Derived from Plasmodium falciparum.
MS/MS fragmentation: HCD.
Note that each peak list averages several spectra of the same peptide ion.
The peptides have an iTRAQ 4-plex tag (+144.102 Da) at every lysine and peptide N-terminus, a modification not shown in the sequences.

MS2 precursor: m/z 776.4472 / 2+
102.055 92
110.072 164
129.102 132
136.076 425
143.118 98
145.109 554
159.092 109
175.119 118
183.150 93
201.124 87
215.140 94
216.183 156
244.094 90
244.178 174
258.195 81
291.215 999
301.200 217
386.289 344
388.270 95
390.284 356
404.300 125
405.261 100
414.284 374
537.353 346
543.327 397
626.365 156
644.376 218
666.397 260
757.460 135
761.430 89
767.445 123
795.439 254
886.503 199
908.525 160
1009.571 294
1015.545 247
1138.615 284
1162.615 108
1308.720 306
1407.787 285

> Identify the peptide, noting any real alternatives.
1) VGIETLEEFVK, high

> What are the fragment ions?
291.22 y1
390.28 y2
537.35 y3
666.40 y4
795.44 y5
908.53 y6
1009.57 y7
1138.62 y8
1308.72 y10
244.18 b1
301.20 b2
414.28 b3
543.33 b4
644.38 b5
757.46 b6
886.50 b7
1015.55 b8
1162.62 b9
216.18 a1
386.29 a3
767.45 precursor-H2O++
215.14 int TL
102.06 imm E
145.11 whole tag

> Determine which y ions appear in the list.
y1, y2, y3, y4, y5, y6, y7, y8 and y10.

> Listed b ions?
b1, b2, b3, b4, b5, b6, b7, b8 and b9.

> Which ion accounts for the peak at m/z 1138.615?
m/z 1138.615 represents y8, namely the last 8 residues (ETLEEFVK), charge 1+.